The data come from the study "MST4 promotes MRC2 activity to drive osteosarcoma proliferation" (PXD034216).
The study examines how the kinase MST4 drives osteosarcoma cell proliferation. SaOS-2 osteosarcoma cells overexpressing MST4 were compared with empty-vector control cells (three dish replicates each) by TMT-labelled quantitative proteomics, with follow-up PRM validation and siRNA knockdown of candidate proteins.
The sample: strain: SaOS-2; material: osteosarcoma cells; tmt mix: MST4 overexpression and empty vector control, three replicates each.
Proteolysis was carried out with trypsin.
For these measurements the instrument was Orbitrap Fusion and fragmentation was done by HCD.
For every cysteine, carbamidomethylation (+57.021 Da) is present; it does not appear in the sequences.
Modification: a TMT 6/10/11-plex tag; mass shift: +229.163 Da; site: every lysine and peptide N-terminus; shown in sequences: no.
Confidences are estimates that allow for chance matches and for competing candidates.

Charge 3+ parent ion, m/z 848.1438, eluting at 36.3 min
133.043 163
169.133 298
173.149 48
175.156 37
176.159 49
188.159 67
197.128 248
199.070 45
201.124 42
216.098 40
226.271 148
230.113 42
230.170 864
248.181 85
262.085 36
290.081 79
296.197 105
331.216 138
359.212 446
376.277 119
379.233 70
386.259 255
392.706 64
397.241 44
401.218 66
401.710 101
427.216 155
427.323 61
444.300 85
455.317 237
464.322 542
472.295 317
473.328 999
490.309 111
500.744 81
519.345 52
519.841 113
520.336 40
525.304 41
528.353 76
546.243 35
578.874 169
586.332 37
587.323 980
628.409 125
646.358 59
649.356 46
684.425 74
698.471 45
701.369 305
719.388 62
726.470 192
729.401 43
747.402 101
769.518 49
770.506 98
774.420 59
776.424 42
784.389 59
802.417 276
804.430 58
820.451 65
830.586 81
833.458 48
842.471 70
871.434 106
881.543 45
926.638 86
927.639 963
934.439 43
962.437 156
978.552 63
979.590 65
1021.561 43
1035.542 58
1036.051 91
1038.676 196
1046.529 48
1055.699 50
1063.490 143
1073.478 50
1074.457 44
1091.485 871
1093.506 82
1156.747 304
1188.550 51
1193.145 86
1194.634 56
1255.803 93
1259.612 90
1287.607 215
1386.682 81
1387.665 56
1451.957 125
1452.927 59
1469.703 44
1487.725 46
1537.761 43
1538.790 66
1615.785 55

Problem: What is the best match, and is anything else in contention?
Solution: ELN[+0.9840]NTCEPVVTQPKPK
Estimated confidence: 98%

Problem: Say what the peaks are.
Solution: 376.277 y1 | 473.328 y2 | 830.586 y3 | 927.639 y4 | 464.322 y4^2+ | 1055.699 y5 | 528.353 y5^2+ | 1156.747 y6 | 578.874 y6^2+ | 1255.803 y7 | 628.409 y7^2+ | 726.470 y9^2+ | 978.552 y13^2+ | 1036.051 y14^2+ | 359.212 b1 | 472.295 b2 | 587.323 b3 | 701.369 b4 | 802.417 b5 | 962.437 b6 | 1091.485 b7 | 1188.550 b8 | 1287.607 b9 | 1386.682 b10 | 1487.725 b11 | 1615.785 b12 | 1035.542 b14^2+ | 455.317 y2-H2O | 1038.676 y5-NH3 | 519.841 y5-NH3^2+ | 1073.478 b7-H2O | 1074.457 b7-NH3 | 1469.703 b11-H2O | 331.216 a1 | 444.300 a2 | 774.420 a5 | 1063.490 a7 | 1259.612 a9 | 842.471 precursor-NH3^3+ | 169.133 int(PV-CO) | 197.128 int(PV) | 201.124 int(VT) | 216.098 int(NT) | 230.113 int(TQ) | 262.085 int(TC) | 290.081 int(CE) | 296.197 int(PVV) | 397.241 int(PVVT) | 525.304 int(PVVTQ) | 684.425 int(TQPK) | 133.043 immonium C(cam) | 230.170 intact tag

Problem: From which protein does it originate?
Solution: Heat shock protein 105 kDa (HSPH1, Q92598), residues 791 to 806.

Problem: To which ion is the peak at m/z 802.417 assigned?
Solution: The signal at m/z 802.417 is annotated b5: the first 5 residues (ELNNT), charge 1+.

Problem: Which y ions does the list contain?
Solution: y1, y2, y3, y4, y5, y6, y7, y9, y13 and y14.